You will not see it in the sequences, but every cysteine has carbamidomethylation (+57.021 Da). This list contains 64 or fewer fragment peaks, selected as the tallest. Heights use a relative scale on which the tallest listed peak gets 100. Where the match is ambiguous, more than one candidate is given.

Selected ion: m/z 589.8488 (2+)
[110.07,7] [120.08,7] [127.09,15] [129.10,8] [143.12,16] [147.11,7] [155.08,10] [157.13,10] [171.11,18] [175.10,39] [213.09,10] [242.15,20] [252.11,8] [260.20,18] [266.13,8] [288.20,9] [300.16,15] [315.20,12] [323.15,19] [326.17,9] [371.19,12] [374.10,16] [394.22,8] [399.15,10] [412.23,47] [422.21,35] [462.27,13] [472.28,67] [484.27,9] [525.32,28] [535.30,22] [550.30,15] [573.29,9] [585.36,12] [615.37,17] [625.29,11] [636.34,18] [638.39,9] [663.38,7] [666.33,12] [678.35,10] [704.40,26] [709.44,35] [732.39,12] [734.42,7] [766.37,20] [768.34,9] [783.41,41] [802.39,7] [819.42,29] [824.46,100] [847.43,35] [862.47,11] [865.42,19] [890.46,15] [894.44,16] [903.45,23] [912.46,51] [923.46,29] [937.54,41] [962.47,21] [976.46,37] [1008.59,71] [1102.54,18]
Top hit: AVAIDAIIHQK
P(correct): 99%
Mods: none
Chemical formula: C53H91N15O15
Monoisotopic mass: 1177.6819 Da
Precursor error: +1.0 ppm
Matched intensity: 33%
Backbone bonds with an ion: 8 of 10
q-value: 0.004
Measured neutral mass: 1177.683 Da
Residues whose order the peaks leave open: A1-V2, H9-Q10
Fragment ions: y7+ = 824.46, y9+ = 1008.59, y3+ = 412.23, y8+ = 937.54, y6+ = 709.44, y4+ = 525.32, b3+ = 242.15, b2+ = 171.11, a2+ = 143.12, internal AID = 300.16, internal AIDA = 371.19, y5+ = 638.39, y3-H2O+ = 394.22, y1-H2O+ = 129.10, y1+ = 147.11, imm H = 110.07

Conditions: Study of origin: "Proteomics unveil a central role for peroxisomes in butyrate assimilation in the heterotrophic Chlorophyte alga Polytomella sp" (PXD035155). Organism: Polytomella sp. SAG 198.80. Experimental condition: strain: SAG 198.80; material: cells; medium: HBP medium with butyrate (1 gC/L); time: exponential growth phase. For digestion, trypsin was used. The spectra were recorded on Q Exactive HF.